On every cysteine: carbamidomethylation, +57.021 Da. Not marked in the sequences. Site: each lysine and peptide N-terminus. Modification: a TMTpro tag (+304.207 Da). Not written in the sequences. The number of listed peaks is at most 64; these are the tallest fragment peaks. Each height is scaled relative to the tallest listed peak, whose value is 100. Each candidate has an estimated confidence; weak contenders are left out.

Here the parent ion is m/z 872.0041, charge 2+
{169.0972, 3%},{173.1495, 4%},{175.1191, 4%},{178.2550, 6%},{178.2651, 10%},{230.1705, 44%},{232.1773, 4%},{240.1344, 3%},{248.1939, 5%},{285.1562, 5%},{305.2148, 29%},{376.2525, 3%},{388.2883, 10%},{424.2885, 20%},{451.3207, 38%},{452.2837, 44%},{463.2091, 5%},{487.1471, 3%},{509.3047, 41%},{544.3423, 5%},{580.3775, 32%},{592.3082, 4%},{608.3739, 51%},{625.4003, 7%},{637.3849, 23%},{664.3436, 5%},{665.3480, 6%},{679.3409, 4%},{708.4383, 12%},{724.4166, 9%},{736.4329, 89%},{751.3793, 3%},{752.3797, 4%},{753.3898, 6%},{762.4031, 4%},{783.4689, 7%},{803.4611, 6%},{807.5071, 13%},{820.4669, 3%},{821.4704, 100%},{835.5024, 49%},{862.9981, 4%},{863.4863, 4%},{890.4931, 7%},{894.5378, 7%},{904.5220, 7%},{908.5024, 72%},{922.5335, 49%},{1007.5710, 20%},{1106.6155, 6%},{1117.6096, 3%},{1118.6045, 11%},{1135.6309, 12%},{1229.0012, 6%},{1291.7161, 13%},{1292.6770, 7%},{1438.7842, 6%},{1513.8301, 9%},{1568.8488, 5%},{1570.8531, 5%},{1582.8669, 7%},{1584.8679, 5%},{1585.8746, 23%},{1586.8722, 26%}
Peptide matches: {"FGVQVSPSGEK": "99%"}
Modifications: only the fixed ones; Molecular formula: C66[13C]14H129N15[15N]4O23; Mass error: +4.4 ppm; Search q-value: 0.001; From protein: NADH dehydrogenase [ubiquinone] iron-sulfur protein 6, mitochondrial (Ndufs6, P52503); Position in protein: 20-30; Protein's organism: Mus musculus; Measured neutral mass: 1741.994 Da; Cleavage: one end was not made by the enzyme; Order not fixed by the main ion series: G9-E10
Assigned peaks: 285.1562 int(GVQ); 305.2148 tag ion; 424.2885 a1+; 451.3207 y1+; 452.2837 b1+; 509.3047 b2+; 580.3775 a3+; 608.3739 b3+; 637.3849 y3+; 708.4383 a4+; 724.4166 y4+; 736.4329 b4+; 803.4611 y5-H2O+; 807.5071 a5+; 821.4704 y5+; 835.5024 b5+; 862.9981 precursor-H2O++; 863.4863 precursor-NH3++; 890.4931 y6-H2O+; 894.5378 a6+; 904.5220 b6-H2O+; 908.5024 y6+; 922.5335 b6+; 1007.5710 y7+; 1106.6155 b8+; 1117.6096 y8-H2O+; 1118.6045 y8-NH3+; 1135.6309 y8+; 1291.7161 y10+; 1292.6770 b10+

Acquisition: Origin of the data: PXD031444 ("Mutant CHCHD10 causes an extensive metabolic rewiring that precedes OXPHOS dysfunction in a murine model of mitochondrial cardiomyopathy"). Species: Mus musculus. The sample: material: heart. Proteolytic enzyme: trypsin. Acquired on Orbitrap Fusion Lumos with HCD.